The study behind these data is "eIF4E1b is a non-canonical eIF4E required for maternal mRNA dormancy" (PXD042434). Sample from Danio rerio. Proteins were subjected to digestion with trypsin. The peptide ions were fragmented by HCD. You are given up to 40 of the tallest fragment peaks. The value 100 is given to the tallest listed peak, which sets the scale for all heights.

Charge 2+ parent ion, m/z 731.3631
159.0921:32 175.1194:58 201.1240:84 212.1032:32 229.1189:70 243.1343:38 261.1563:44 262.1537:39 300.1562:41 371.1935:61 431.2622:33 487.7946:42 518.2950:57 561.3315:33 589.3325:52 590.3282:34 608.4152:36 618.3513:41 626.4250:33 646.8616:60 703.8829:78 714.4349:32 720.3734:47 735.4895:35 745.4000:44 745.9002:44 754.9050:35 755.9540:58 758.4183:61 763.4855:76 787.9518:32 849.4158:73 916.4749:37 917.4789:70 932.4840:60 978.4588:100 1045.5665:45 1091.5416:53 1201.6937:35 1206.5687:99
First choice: AAIDLEEMASGLNK
P(correct): 90%
Mods: none | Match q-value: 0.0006 | From protein: Signal recognition particle subunit SRP54 (srp54, Q7ZVN5) | Taxon: Danio rerio | Precursor neutral mass: 1460.712 Da | Order not shown by the fragments: A1-I3, G11-L12, N13-K14
Assignments: 261.16 [y2], 431.26 [y4], 518.30 [y5], 589.33 [y6], 720.37 [y7], 849.42 [y8], 978.46 [y9], 1091.54 [y10], 1206.57 [y11], 371.19 [b4], 300.16 [AID internal]